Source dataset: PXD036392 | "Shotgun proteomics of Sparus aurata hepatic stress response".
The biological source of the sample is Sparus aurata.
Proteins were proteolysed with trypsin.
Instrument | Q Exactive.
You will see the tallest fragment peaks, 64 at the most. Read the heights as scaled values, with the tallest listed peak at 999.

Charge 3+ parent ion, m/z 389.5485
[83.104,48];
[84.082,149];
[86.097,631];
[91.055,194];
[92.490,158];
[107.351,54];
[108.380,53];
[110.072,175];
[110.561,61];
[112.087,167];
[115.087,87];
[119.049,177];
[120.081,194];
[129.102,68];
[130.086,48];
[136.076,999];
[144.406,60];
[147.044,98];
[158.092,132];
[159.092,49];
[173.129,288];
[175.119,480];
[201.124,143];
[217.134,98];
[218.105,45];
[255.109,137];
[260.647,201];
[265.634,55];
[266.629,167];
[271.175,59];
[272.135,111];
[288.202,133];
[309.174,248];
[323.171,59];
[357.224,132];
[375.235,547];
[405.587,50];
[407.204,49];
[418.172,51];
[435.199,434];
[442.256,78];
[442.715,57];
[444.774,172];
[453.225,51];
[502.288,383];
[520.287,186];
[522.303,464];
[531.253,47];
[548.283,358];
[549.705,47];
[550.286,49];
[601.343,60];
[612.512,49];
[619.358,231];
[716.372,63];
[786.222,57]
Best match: YDRLPFSIR
Match probability: 99%
Modified residues: none
Error: -0.6 ppm
Explained intensity: 69%
Cleavages seen: 8 of 8
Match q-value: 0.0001
Source protein: Cytoplasmic aconitate hydratase (ACO1, A0A671UBX0)
Observed mass: 1165.624 Da
Ions assigned:
86.097	Imm-L/I
112.087	Imm-R-NH3
120.081	Imm-F
136.076	Imm-Y
158.092	y1-NH3
173.129	int(SI-CO)
175.119	y1
201.124	int(SI)
218.105	b3++
271.175	y2-NH3
272.135	int(DR)
288.202	y2
323.171	b5++
357.224	y3-H2O
375.235	y3
407.204	a3
418.172	b3-NH3
435.199	b3
444.774	y7++
502.288	y8++
520.287	a4
522.303	y4
531.253	b4-NH3
548.283	b4
601.343	y5-H2O
619.358	y5